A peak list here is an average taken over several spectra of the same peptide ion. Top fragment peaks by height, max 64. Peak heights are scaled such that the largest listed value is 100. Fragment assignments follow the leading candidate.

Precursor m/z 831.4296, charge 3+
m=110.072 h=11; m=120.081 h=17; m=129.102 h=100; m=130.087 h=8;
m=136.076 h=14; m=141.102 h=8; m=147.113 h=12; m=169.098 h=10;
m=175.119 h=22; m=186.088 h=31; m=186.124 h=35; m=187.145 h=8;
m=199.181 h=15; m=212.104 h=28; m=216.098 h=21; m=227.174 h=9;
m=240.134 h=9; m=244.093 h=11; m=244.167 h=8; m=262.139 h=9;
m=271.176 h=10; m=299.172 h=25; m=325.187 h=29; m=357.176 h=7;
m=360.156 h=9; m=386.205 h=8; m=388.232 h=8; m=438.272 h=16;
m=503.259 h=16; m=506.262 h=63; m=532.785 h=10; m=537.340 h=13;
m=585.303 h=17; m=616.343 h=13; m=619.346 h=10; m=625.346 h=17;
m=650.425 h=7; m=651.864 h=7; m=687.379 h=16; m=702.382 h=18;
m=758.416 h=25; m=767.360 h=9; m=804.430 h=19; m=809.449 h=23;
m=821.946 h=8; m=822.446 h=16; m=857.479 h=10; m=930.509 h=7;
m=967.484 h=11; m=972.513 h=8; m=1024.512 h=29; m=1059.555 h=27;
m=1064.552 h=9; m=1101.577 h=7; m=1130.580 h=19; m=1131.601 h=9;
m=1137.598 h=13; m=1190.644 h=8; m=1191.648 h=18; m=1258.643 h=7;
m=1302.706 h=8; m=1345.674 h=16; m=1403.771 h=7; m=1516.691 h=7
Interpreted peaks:
ion	m/z
y1 +K	147.113
y2 +D	262.139
y4 +PF	506.262
y5 +L	619.346
y7 +GQ	804.430
y8 +Y	967.484
y9 +G	1024.512
y10 +L	1137.598
b3 +GK(ac)P	325.187
y1-H2O	129.102
y1-NH3	130.087
internal-GQL	299.172
internal-PFD	360.156
internal-PNII	438.272
internal-PNIIV	537.340
internal-PNIIVL	650.425
F immonium	120.081
Y immonium	136.076
Best hit: GK(ac)PNIIVLTM(ox)DDLGYGQLPFDK [85%]
Modified residues: acetylation on K2 and oxidation on M10 | Molecular formula: C113H178N26O35S | Calculated monoisotopic mass: 2491.2669 Da | Share of listed intensity explained: 40% | From protein: Uncharacterized sulfatase YdeN (ydeN, P77318) | Protein positions: 56-77

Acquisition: The sample was sourced from Escherichia coli. Fragmentation type: HCD.